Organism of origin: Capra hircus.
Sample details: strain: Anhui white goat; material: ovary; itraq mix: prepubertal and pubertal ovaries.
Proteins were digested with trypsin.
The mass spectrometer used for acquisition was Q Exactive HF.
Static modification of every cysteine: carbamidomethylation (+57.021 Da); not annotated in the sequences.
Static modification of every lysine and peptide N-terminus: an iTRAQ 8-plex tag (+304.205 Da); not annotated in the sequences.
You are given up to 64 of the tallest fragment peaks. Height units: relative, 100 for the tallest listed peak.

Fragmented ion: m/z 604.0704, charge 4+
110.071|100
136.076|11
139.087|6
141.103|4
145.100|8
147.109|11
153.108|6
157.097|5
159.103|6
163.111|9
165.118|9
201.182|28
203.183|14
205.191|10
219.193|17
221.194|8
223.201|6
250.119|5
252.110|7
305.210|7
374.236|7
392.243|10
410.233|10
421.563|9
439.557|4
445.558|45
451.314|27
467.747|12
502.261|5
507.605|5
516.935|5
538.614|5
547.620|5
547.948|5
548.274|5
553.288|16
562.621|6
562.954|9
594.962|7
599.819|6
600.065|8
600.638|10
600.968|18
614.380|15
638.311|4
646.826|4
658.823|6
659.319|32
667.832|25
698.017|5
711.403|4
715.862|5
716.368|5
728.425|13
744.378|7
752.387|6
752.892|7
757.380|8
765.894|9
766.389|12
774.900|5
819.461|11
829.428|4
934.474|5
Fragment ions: y1 +K 451.314, y2 +Y 614.380, y3 +N 728.425, b1 +S 392.243, b5 819.461, b5^2 410.233, b6^2 +D 467.747, b9^2 +RED 667.832, b9^3 445.558, b11^2 +IT 774.900, b11^3 516.935, b12^3 +H 562.621, b13^3 +N 600.638, y3-NH3 711.403, b9-H2O^2 658.823, b9-NH3^2 659.319, b10-NH3^2 715.862, b11-H2O^2 765.894, b11-NH3^2 766.389, prec-NH3^4 599.819, VG internal 157.097, HN internal 252.110, immonium H 110.071, immonium Y 136.076, intact tag 305.210, b12^3 13C 562.954, prec-NH3^4 13C 600.065, b13^3 13C 600.968, b10-NH3^2 13C 716.368
Top hit: SVGRDDREDITHNYK
Est. probability: 0.99
Elemental formula: C88[13C]14H165N31[15N]2O34 | Calculated monoisotopic mass: 2412.2607 Da | Explained intensity: 62% | Bond coverage: 8 of 14 | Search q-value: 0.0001 | Residues whose order the peaks leave open: V2-D5, R7-D9, I10-T11